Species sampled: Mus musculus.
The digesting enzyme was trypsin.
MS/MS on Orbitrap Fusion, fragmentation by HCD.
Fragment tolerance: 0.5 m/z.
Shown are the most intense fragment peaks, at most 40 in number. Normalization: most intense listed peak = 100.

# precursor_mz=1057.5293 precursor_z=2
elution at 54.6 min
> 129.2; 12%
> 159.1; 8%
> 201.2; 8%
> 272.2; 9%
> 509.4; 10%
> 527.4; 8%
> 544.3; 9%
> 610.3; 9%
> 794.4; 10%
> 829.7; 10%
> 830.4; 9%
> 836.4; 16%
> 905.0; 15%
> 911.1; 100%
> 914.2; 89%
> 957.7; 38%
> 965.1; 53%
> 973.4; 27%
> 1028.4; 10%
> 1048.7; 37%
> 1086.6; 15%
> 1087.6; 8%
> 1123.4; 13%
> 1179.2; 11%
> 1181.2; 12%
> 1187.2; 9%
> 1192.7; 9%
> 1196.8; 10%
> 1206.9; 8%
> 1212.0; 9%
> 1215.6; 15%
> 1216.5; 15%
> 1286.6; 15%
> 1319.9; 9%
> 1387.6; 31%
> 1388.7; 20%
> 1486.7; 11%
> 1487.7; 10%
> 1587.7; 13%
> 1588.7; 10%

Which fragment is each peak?
mz,ion
272.2,y(2)+
544.3,y(5)+
836.4,y(7)+
973.4,y(8)+
1086.6,y(9)+
1215.6,y(10)+
1286.6,y(11)+
1387.6,y(12)+
1486.7,y(13)+
1587.7,y(14)+
794.4,y(14)++
830.4,y(15)++
914.2,y(17)++
957.7,y(18)++
201.2,b(2)+
527.4,b(6)+
1028.4,b(11)+
905.0,y(17)-H2O++
509.4,b(6)-H2O+
610.3,b(7)-H2O+
1048.7,p-H2O++
1087.6,y(9)+ M+1
1216.5,y(10)+ M+1
1388.7,y(12)+ M+1
1487.7,y(13)+ M+1
1588.7,y(14)+ M+1

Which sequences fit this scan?
SLSPAATVTAELHYEQGSPR 0.99

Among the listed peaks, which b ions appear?
b2, b6 and b11.